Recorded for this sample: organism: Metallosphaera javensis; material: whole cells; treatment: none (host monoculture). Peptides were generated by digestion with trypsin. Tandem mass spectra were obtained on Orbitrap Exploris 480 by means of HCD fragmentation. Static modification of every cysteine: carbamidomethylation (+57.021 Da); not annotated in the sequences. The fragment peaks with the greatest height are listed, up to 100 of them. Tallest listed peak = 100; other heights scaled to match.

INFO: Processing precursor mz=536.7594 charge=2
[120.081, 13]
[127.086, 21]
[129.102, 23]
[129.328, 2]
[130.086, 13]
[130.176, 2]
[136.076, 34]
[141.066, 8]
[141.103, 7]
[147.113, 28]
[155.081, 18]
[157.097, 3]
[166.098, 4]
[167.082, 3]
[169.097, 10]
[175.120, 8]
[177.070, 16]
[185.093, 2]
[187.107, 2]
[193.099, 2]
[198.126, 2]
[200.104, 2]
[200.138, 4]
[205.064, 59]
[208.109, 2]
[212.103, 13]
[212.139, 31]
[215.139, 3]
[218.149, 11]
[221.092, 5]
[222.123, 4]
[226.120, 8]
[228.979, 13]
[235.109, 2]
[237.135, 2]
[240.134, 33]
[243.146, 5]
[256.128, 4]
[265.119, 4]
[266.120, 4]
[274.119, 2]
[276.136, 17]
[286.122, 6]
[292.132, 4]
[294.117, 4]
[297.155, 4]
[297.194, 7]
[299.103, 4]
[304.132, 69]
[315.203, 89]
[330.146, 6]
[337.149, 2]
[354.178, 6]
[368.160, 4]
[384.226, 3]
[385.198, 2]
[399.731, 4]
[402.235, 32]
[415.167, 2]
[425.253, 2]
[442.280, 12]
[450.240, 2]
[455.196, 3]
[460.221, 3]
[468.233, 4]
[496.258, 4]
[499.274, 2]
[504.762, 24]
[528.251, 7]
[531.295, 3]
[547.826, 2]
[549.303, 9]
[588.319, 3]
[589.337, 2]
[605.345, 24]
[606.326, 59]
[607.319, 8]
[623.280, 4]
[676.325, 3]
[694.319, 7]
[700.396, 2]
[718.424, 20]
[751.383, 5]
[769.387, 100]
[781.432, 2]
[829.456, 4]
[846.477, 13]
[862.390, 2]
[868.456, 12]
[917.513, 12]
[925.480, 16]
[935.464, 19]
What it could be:
* M(ox)GVYGFSPAK, probability 99%
Mods: oxidation on M1
Molecular formula: C49H73N11O14S
Calculated monoisotopic mass: 1071.5059 Da
Precursor error: -1.6 ppm
Intensity explained: 70%
Bonds covered: 9 of 9
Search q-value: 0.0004
Residues whose order the peaks leave open: none
Annotation:
imm(F) 120.081
y1-H2O+ 129.102
y1-NH3+ 130.086
imm(Y) 136.076
b2-CH4SO+ 141.066
int PA-CO 141.103
y1+ 147.113
int GV 157.097
int SP-H2O 167.082
int PA 169.097
a2+ 177.070
int SP 185.093
int YG-CO 193.099
y2-H2O+ 200.138
b2+ 205.064
y2+ 218.149
int YG 221.092
int FS 235.109
b3-CH4SO+ 240.134
int SPA 256.128
int GFS-H2O 274.119
a3+ 276.136
b3-H2O+ 286.122
int GFS 292.132
y3-H2O+ 297.194
b3+ 304.132
y3+ 315.203
int YGF 368.160
y4-H2O+ 384.226
y7++ 385.198
y4+ 402.235
int YGFS 455.196
b5-CH4SO+ 460.221
prec-CH4SO++ 504.762
prec-NH3++ 528.251
y5-H2O+ 531.295
y5+ 549.303
y6-H2O+ 588.319
y6+ 606.326
b7-CH4SO+ 694.319
y7-H2O+ 751.383
y7+ 769.387
y8+ 868.456
y9+ 925.480
Likely co-fragmented peptide: GPAQIYPAVR (2+), giving b2+ 155.081, y1+ 175.120, b3+ 226.120, b4+ 354.178, y4+ 442.280, y5+ 605.345, y6+ 718.424